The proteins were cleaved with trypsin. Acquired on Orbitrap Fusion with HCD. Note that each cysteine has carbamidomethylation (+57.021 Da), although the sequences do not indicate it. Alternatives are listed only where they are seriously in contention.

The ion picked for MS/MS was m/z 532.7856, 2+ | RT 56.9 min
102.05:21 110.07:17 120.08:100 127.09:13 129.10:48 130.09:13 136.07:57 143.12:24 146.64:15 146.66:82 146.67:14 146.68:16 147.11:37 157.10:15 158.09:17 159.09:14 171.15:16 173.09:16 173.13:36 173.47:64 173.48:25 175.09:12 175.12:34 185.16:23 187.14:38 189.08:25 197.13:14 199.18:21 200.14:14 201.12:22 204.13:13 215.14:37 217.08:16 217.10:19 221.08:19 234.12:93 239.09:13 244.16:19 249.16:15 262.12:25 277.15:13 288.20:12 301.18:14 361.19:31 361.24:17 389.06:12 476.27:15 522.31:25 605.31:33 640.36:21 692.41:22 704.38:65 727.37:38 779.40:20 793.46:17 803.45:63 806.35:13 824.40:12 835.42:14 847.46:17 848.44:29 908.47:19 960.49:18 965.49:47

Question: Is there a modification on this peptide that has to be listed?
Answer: Nope.

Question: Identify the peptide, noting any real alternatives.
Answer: NFVVEDTLK
P(correct): 0.99

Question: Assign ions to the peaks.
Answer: 120.08 imm F | 234.12 a(2) | 704.38 y(6) | 803.45 y(7) | 129.10 y(1)-H2O | 147.11 y(1) | 605.31 y(5) | 361.19 b(3) | 262.12 b(2) | 102.05 imm E | 361.24 y(3) | 476.27 y(4) | 130.09 y(1)-NH3

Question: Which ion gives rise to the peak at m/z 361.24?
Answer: The peak at m/z 361.24 belongs to y(3), i.e. the last 3 residues (TLK), charge 1+.

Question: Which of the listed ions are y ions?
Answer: y1, y3, y4, y5, y6 and y7.

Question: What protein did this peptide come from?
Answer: Motile sperm domain-containing protein 2 (H4Q32_008639, A0ABQ8MGG6), residues 59 to 67.

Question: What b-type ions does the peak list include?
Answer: b2 and b3.